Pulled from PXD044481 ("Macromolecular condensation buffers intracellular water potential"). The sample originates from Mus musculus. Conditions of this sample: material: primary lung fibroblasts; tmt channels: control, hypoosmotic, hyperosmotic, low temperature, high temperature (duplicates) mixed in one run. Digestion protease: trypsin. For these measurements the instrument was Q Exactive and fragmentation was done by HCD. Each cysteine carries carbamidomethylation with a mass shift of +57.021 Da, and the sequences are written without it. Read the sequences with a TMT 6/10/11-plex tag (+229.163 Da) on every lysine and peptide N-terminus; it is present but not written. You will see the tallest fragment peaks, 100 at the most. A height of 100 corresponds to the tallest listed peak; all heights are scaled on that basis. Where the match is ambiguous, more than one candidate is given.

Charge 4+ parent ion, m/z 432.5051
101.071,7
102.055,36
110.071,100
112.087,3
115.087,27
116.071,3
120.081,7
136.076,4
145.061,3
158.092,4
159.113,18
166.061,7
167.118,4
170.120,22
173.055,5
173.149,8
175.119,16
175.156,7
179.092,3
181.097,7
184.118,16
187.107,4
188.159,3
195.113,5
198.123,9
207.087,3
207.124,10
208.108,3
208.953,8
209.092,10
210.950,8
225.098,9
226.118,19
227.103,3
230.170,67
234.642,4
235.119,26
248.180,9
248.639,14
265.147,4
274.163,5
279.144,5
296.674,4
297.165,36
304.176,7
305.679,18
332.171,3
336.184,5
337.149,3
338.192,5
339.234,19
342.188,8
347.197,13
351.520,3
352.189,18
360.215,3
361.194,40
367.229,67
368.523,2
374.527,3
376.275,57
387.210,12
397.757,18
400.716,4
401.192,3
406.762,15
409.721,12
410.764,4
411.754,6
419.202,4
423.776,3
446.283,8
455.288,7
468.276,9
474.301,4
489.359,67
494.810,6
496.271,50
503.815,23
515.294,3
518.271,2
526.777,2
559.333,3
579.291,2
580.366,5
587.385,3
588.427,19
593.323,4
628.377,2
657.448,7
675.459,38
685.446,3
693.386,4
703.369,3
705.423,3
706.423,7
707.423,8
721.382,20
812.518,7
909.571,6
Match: HEPQPPHSVLK, probability 99%
PTMs: only the fixed ones
Molecular formula: C73[13C]8H129N19[15N]2O20
Monoisotopic mass: 1725.9932 Da
Precursor mass error: -1.1 ppm
Matched intensity: 75%
Cleavages seen: 10 of 10
Species: Mus musculus
Observed mass: 1725.991 Da
Identified fragments:
376.275	y1 +K
489.359	y2 +L
588.427	y3 +V
675.459	y4 +S
812.518	y5 +H
406.762	y5(2+)
909.571	y6 +P
455.288	y6(2+)
503.815	y7(2+) +P
367.229	b1 +H
184.118	b1(2+)
496.271	b2 +E
248.639	b2(2+)
593.323	b3 +P
297.165	b3(2+)
721.382	b4 +Q
361.194	b4(2+)
409.721	b5(2+) +P
526.777	b7(2+) +PH
351.520	b7(3+)
657.448	y4-H2O
397.757	y5-H2O(2+)
446.283	y6-H2O(2+)
494.810	y7-H2O(2+)
559.333	y8-NH3(2+)
703.369	b4-H2O
352.189	b4-H2O(2+)
400.716	b5-H2O(2+)
339.234	a1
468.276	a2
693.386	a4
159.113	int SV-CO
167.118	int PP-CO
187.107	int SV
195.113	int PP
198.123	int PQ-CO
207.087	int HS-H2O
207.124	int PH-CO
209.092	int EP-H2O
225.098	int HS
226.118	int PQ
227.103	int EP
235.119	int PH
332.171	int PPH
419.202	int PPHS
518.271	int PPHSV
101.071	imm Q
102.055	imm E
110.071	imm H
230.170	whole tag